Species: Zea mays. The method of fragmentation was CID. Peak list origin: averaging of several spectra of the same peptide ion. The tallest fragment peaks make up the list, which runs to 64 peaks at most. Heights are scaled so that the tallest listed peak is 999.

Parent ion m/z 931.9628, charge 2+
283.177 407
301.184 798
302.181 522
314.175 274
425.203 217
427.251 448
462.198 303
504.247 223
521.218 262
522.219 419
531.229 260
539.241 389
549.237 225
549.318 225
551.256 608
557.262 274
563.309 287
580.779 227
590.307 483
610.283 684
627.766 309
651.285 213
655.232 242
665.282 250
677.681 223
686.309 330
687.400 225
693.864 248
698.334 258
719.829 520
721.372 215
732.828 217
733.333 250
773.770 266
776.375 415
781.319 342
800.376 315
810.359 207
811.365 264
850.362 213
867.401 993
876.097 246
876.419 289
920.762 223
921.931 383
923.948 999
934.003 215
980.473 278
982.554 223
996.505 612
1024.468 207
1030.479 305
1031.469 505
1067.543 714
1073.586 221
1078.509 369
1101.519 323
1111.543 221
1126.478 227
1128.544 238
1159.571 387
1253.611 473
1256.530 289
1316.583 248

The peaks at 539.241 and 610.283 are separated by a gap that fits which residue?
Subtraction gives 71.042, which matches the residue mass of alanine (A) (71.037).

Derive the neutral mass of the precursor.
With 1.00728 as the proton mass, (m/z − 1.00728) × 2 = 1861.911 Da.

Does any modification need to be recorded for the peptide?
No modification to report.

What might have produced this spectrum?
PVNNNAWAYATNFVPGK
Certainty: secure
Also possible: none found

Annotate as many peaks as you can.
mz,ion
301.184,y3
996.505,y9
1067.543,y10
1253.611,y11
425.203,b4
539.241,b5
610.283,b6
867.401,b8
1030.479,b9
1101.519,b10
1316.583,b12
522.219,b5-17
850.362,b8-17
283.177,a3

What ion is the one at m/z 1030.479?
The signal at m/z 1030.479 is annotated b9: the first 9 residues (PVNNNAWAY), charge 1+.

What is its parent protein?
Chlorophyll a-b binding protein 48, chloroplastic (CAB48, Q00827), residues 248 to 264; the same sequence is also encoded elsewhere (other genes: 2).

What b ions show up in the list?
b4, b5, b6, b8, b9, b10 and b12.

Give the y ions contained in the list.
y3, y9, y10 and y11.